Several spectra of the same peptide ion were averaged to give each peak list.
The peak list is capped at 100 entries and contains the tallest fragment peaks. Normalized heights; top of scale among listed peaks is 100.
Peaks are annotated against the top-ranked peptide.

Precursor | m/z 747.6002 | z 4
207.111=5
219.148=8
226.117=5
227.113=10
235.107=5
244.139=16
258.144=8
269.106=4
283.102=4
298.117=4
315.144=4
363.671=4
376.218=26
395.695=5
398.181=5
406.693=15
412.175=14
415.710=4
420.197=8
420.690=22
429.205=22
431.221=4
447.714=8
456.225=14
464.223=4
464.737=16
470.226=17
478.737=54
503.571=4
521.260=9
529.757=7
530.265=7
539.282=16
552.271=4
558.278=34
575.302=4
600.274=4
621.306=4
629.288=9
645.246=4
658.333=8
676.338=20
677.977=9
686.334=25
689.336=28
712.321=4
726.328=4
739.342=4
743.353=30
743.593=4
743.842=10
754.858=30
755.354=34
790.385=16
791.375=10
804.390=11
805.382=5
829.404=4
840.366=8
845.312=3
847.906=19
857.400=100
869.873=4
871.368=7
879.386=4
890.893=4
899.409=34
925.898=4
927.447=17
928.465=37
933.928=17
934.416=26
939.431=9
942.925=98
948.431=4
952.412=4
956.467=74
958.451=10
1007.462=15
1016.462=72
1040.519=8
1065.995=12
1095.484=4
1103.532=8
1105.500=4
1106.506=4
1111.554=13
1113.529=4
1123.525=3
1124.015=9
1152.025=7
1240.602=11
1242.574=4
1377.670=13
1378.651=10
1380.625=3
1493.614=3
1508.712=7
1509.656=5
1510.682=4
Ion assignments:
376.218	y3
539.282	y4
676.338	y5
226.117	y5 3+
790.385	y6
395.695	y6 2+
927.447	y7
464.223	y7 2+
1040.519	y8
1111.554	y9
1240.602	y10
1377.670	y11
689.336	y11 2+
1508.712	y12
754.858	y12 2+
503.571	y12 3+
804.390	y13 2+
847.906	y14 2+
899.409	y15 2+
942.925	y16 2+
1016.462	y17 2+
677.977	y17 3+
1065.995	y18 2+
244.139	b2
558.278	b4
686.334	b5
743.353	b6
857.400	b7
429.205	b7 2+
956.467	b8
478.737	b8 2+
1103.532	b9
552.271	b9 2+
1380.625	b12
258.144	y2-NH3
658.333	y5-H2O
890.893	y15-NH3 2+
933.928	y16-H2O 2+
934.416	y16-NH3 2+
1007.462	y17-H2O 2+
227.113	b2-NH3
726.328	b6-NH3
363.671	b6-NH3 2+
840.366	b7-NH3
420.197	b7-H2O 2+
420.690	b7-NH3 2+
939.431	b8-NH3
470.226	b8-NH3 2+
829.404	a7
928.465	a8
207.111	int. FS-CO
235.107	int. FS
269.106	int. MH
315.144	int. WQ
755.354	y12 2+ isotope
791.375	y6 isotope
1378.651	y11 isotope
Best candidate: SRWQQGNVFSCSVMHEALHNHYTQK - high, 99%
PTMs: none; Elemental formula: C129H191N41O38S2; Bonds covered: 20 of 24; Order not shown by the fragments: S1-R2, W3-Q4, T23-K25

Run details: Fragmentation by HCD.